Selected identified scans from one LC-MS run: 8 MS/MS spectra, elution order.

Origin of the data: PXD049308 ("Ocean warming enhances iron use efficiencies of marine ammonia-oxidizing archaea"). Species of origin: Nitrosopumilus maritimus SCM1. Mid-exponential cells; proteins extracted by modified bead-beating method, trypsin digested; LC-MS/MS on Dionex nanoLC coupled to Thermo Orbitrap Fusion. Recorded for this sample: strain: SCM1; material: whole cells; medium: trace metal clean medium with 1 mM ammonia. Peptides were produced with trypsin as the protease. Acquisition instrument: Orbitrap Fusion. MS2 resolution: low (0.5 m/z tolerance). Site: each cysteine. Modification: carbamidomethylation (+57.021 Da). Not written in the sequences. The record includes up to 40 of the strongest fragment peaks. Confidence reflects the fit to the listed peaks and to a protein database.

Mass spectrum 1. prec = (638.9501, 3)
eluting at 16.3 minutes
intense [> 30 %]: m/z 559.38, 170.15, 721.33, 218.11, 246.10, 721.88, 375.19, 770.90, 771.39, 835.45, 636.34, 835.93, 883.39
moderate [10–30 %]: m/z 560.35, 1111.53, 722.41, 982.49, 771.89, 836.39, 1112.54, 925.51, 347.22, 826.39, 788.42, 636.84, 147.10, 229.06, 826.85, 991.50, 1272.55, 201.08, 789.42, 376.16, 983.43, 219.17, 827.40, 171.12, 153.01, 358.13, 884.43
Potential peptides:
- NMEVGICGEHGGDPDSIK | 99%
Calculated mass: 1913.8248 Da
Backbone bonds with an ion: 10 of 17
From protein: pyruvate, phosphate dikinase (Nmar_0951, A9A2D6)
Precursor neutral mass: 1913.828 Da
Order not fixed by the main ion series: N1-M2, G5-I6, G8-E9, G11-D13, P14-D15, S16-I17
Interpreted peaks: 147.10: y1, 218.11: a2, 229.06: b2-NH3, 246.10: b2, 347.22: y3, 358.13: b3-NH3, 375.19: b3, 376.16: b3 iso1, 559.38: y5, 560.35: y5 iso1, 636.34: y12++, 721.33: y14++, 770.90: y15++, 788.42: y8, 789.42: y8 iso1, 826.39: y16-H2O++, 835.45: y16++, 925.51: y9, 1111.53: y11, 1112.54: y11 iso1

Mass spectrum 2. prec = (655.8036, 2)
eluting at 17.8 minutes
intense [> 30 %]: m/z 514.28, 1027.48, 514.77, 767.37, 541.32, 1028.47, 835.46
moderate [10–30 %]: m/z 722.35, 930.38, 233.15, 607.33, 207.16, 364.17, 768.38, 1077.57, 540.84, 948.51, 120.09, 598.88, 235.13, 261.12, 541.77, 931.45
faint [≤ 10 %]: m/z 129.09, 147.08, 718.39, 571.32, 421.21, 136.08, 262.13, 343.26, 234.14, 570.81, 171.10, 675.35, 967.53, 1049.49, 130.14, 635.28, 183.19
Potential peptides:
- IGIPYCTNCGR | 99%
Calculated mass: 1309.5907 Da
Backbone bonds with an ion: 5 of 10
From protein: UvrABC system protein A (uvrA, A9A4M2)
Precursor neutral mass: 1309.593 Da
Order not fixed by the main ion series: I1-G2, T7-R11
Interpreted peaks: 136.08: imm Y, 171.10: b2, 514.28: y8++, 570.81: y9++, 607.33: y5, 767.37: y6, 768.38: y6 iso1, 930.38: y7, 931.45: y7 iso1, 1027.48: y8, 1028.47: y8 iso1

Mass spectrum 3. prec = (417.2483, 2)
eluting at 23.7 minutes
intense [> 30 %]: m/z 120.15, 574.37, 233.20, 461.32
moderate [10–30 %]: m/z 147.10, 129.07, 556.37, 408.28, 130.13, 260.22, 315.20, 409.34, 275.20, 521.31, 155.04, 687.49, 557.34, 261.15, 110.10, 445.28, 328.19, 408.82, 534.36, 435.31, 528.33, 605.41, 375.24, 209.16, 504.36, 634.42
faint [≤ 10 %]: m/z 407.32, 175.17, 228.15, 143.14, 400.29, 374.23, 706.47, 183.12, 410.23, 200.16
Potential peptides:
- QALNFLK | 99%
Calculated mass: 832.4807 Da
Backbone bonds with an ion: 5 of 6
From protein: Exosome protein (Nmar_1513, A9A4V5)
Precursor neutral mass: 832.482 Da
Order not fixed by the main ion series: Q1-A2
Interpreted peaks: 120.15: imm F, 147.10: y1, 183.12: b2-NH3, 200.16: b2, 260.22: y2, 407.32: y3, 408.28: precursor-H2O++, 521.31: y4, 556.37: b5-H2O, 574.37: b5, 634.42: y5, 687.49: b6 or y6-H2O

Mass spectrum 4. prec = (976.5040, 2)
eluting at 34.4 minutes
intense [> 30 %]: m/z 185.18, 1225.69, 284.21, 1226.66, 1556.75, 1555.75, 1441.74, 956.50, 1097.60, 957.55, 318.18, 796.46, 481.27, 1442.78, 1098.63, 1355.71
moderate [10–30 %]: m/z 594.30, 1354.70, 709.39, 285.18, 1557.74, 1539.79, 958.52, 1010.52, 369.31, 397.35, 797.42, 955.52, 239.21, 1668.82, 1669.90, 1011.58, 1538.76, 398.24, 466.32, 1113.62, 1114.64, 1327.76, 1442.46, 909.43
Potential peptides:
- IAVINSEGASTLSDLYNGK | 99%
Calculated mass: 1950.9898 Da
Backbone bonds with an ion: 13 of 18
From protein: Threonine synthase (Nmar_0833, A9A5L8)
Precursor neutral mass: 1950.993 Da
Order not fixed by the main ion series: I1-A2, G8-A9, S13-D14, N17-K19
Interpreted peaks: 185.18: b2, 284.21: b3, 318.18: y3, 369.31: a4, 397.35: b4, 481.27: y4, 594.30: y5, 709.39: y6 or b7-H2O, 796.46: y7, 797.42: y7 iso1, 909.43: y8, 1010.52: y9, 1011.58: y9 iso1, 1097.60: y10, 1098.63: y10 iso1, 1225.69: y12, 1226.66: y12 iso1, 1354.70: y13, 1441.74: y14, 1538.76: y15-NH3, 1555.75: y15, 1556.75: y15 iso1, 1668.82: y16, 1669.90: y16 iso1

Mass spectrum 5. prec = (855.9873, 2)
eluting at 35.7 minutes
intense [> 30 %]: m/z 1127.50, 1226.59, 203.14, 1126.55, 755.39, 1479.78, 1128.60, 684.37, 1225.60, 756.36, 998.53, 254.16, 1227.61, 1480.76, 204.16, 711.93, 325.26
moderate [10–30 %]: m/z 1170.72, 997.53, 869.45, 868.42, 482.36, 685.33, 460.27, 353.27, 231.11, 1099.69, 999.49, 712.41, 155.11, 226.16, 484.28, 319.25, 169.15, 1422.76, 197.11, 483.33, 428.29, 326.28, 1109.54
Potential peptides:
- LAQDIAGGLVVTLPSEK | 90%
Calculated mass: 1709.9564 Da
Backbone bonds with an ion: 4 of 16
From protein: Vinylacetyl-CoA Delta-isomerase (Nmar_0207, A9A1Y2)
Precursor neutral mass: 1709.960 Da
Order not fixed by the main ion series: L1-D4, G7-L13, P14-K17
Interpreted peaks: 428.29: b4, 460.27: y4, 484.28: y9-H2O++, 1099.69: y11, 1170.72: y12

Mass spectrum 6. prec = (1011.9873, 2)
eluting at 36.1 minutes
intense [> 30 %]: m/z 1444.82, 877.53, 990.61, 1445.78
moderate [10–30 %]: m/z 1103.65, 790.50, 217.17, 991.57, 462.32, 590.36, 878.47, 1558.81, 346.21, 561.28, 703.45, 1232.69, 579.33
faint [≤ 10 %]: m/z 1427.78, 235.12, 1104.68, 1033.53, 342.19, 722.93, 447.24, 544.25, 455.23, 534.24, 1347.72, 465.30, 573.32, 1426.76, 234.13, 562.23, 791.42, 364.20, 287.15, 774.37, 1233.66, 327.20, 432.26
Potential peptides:
- FSETNPDEIISSLQNNSK | 99%
Calculated mass: 2021.9542 Da
Backbone bonds with an ion: 14 of 17
From protein: Isoleucine--tRNA ligase (Nmar_1120, A9A4N8)
Precursor neutral mass: 2021.960 Da
Order not fixed by the main ion series: F1-S2, S17-K18
Interpreted peaks: 217.17: b2-H2O or y2-NH3, 234.13: y2, 235.12: b2, 346.21: b3-H2O, 364.20: b3, 447.24: b4-H2O, 462.32: y4, 465.30: b4, 561.28: b5-H2O, 573.32: y5-NH3, 579.33: b5, 590.36: y5, 703.45: y6, 722.93: y13++, 774.37: b7-NH3, 790.50: y7, 791.42: b7, 877.53: y8, 878.47: y8 iso1, 990.61: y9, 991.57: y9 iso1, 1033.53: b9, 1103.65: y10, 1104.68: y10 iso1, 1232.69: y11, 1233.66: b11, 1347.72: y12, 1426.76: y13-H2O, 1427.78: y13-NH3, 1444.82: y13, 1445.78: y13 iso1, 1558.81: y14

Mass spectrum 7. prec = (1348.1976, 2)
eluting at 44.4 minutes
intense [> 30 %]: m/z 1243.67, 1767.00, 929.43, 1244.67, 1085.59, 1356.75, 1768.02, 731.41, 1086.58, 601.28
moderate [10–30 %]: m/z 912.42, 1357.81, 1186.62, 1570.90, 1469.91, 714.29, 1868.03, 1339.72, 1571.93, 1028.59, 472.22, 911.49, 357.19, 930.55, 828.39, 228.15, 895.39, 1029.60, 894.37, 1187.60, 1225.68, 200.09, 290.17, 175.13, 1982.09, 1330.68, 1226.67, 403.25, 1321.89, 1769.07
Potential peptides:
- NIEDELNTPVTIIGTGPTVNDVIDR | 99%
Calculated mass: 2694.3712 Da
Backbone bonds with an ion: 18 of 24
From protein: Adenylosuccinate synthetase (purA, A9A3Q4)
Precursor neutral mass: 2694.381 Da
Order not fixed by the main ion series: N1-I2, P9-V10, P17-V19, N20-V22
Interpreted peaks: 175.13: y1, 200.09: a2, 228.15: b2, 290.17: y2, 357.19: b3, 403.25: y3, 472.22: b4, 601.28: b5, 714.29: b6, 731.41: y6, 828.39: b7, 911.49: b8-H2O, 912.42: b8-NH3, 929.43: b8, 930.55: b8 iso1, 1028.59: y9, 1029.60: y9 iso1, 1085.59: y10, 1086.58: y10 iso1, 1186.62: y11, 1187.60: y11 iso1, 1225.68: y12-H2O or y23-H2O++, 1243.67: y12, 1244.67: y12 iso1, 1356.75: y13, 1357.81: y13 iso1, 1469.91: y14, 1570.90: y15, 1571.93: y15 iso1, 1767.00: y17, 1768.02: y17 iso1, 1868.03: y18, 1982.09: y19

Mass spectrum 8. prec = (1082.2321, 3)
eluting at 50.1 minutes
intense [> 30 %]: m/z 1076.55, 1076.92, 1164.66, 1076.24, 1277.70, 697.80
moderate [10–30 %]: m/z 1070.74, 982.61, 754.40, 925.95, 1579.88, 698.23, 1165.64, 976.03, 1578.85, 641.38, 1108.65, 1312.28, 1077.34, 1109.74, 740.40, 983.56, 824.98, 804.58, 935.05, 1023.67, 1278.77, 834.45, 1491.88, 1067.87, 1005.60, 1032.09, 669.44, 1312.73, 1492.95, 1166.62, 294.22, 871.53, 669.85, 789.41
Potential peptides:
- QPYLRPTQQGNAGIAASDVICAEGLNLIFK | 90%
Calculated mass: 3243.6710 Da
Backbone bonds with an ion: 7 of 29
From protein: Beta-lactamase domain protein (Nmar_1358, A9A2L5)
Precursor neutral mass: 3243.674 Da
Order not fixed by the main ion series: Q1-A16, C21-E23, G24-I28, F29-K30
Interpreted peaks: 294.22: y2, 641.38: b5-NH3, 789.41: b15-H2O++, 804.58: y7, 824.98: b16-H2O++, 925.95: b18-H2O++, 935.05: b18++, 1032.09: b20-H2O++, 1076.55: precursor-H2O+++, 1164.66: y10, 1165.64: y10 iso1, 1277.70: y11, 1278.77: y11 iso1, 1491.88: y13, 1492.95: y13 iso1, 1578.85: y14, 1579.88: y14 iso1